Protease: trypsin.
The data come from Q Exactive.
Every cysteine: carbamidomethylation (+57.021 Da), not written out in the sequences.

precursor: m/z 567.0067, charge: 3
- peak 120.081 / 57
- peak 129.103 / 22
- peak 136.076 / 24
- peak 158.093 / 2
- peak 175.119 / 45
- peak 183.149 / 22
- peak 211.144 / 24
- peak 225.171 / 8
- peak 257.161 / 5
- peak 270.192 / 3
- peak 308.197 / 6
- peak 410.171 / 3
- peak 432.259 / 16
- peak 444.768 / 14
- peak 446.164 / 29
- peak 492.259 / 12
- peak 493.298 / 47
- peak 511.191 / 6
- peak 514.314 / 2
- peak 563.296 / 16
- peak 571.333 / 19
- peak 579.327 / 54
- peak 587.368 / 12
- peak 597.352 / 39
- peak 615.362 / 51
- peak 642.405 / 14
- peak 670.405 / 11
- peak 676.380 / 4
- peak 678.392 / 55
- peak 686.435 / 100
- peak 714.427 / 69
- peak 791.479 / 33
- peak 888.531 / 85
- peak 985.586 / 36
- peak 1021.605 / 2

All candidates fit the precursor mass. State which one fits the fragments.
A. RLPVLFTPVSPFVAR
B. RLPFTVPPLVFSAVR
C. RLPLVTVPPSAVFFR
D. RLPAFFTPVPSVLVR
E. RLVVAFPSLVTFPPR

RLPFTVPPLVFSAVR, candidate B.

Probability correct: 99%
Assignments:
| m/z | ion |
|---|---|
| 686.435 | a(6) |
| 888.531 | y(8) |
| 714.427 | b(6) |
| 120.081 | Imm-F |
| 678.392 | y(6) |
| 579.327 | y(5) |
| 615.362 | b(5) |
| 493.298 | y(9)++ |
| 175.119 | y(1) |
| 597.352 | b(5)-H2O |
| 985.586 | y(9) |
| 791.479 | y(7) |
| 211.144 | int LP |
| 183.149 | int LP-CO |
| 432.259 | y(4) |
| 444.768 | y(8)++ |
| 587.368 | a(5) |
| 308.197 | int PPL |
| 257.161 | y(2)-NH3 |
| 270.192 | b(2) |
| 514.314 | b(4) |
| 158.093 | y(1)-NH3 |